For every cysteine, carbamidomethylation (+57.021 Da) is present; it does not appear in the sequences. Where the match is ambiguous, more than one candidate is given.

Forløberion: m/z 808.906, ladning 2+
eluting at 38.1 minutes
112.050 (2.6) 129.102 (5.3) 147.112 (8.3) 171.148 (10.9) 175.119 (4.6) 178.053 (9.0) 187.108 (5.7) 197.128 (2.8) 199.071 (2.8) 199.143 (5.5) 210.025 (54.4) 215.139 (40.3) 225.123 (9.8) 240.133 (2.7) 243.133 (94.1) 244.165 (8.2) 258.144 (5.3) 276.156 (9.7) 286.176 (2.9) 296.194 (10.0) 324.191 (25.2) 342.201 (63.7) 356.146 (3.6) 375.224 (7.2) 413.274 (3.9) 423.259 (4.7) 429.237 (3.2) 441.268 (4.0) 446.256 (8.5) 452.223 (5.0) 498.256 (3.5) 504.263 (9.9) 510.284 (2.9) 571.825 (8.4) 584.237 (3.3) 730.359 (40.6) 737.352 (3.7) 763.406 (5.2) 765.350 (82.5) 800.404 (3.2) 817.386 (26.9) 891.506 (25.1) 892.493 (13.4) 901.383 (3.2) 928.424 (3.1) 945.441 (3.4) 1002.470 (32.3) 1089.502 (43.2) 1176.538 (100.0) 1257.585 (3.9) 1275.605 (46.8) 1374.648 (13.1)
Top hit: ELVVSSGQSPEEVEK
Confidence in the match: 99%
Molecular formula: C68H113N17O28
Intensity explained: 71%
Bonds covered: 12 of 14
Protein match: ATP-binding protein (RAM_05640, A0A9R0NS38)
Residues: 13-27
Organism: Amycolatopsis mediterranei
Order taken from the database: E1-L2, P10-E11
Fragment matches:
mz,ion
1176.538,y11
243.133,b2
342.201,b3
1275.605,y12
1089.502,y10
730.359,y6
215.139,a2
1002.470,y9
817.386,y7
324.191,b3-H2O
1374.648,y13
171.148,int VV-CO
504.263,y4
225.123,b2-H2O
276.156,y2
147.112,y1
375.224,y3
187.108,int VS
199.143,int VV
258.144,y2-H2O
129.102,y1-H2O
423.259,b4-H2O
441.268,b4
413.274,a4
1257.585,y12-H2O
356.146,int PEE
945.441,y8
800.404,b8
928.424,y8-NH3
510.284,b5-H2O
286.176,int VVS

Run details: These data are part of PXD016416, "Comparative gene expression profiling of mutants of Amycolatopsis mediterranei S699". The sample was obtained from Amycolatopsis mediterranei S699. Sample details: material: cells. Peptides were produced with trypsin as the protease. Measurements were performed with Q Exactive as the instrument.